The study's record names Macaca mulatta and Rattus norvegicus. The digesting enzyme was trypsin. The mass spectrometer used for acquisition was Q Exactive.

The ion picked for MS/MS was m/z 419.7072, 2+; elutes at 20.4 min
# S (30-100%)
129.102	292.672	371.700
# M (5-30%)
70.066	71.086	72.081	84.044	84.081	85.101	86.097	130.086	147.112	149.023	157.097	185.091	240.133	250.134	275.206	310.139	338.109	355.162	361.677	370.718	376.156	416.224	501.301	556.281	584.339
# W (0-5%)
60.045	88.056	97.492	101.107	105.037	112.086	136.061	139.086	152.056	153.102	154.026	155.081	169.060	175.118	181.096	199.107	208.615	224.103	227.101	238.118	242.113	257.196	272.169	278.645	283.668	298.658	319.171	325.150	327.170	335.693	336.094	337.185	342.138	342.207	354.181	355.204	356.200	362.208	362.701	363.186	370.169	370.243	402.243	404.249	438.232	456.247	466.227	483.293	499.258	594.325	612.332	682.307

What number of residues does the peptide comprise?
Residue count: 7.

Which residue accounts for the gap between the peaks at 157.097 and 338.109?
That is a gap of 181.012, so it matches threonine (T) with phosphorylation (residue mass 181.014).

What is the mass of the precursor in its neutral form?
It comes to 837.400 Da, via (m/z − 1.00728) × 2.

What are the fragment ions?
147.112 [y(1)] | 275.206 [y(2)] | 404.249 [y(3)] | 501.301 [y(4)] | 682.307 [y(5)] | 157.097 [b(2)] | 338.109 [b(3)] | 130.086 [y(1)-NH3] | 257.196 [y(2)-H2O] | 483.293 [y(4)-H2O] | 584.339 [y(5)-H3PO4] | 292.672 [y(5)-H3PO4++] | 342.207 [y(6)-H3PO4++] | 139.086 [b(2)-H2O] | 240.133 [b(3)-H3PO4] | 337.185 [b(4)-H3PO4] | 466.227 [b(5)-H3PO4] | 594.325 [b(6)-H3PO4] | 129.102 [a(2)] | 370.718 [p-H3PO4++] | 199.107 [int. PE-CO] | 227.101 [int. PE] | 70.066 [imm P] | 72.081 [imm V] | 84.044 [imm E-H2O] | 84.081 [imm K-NH3] | 101.107 [imm K]

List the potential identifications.
GVT[Phospho]PEKK (99%)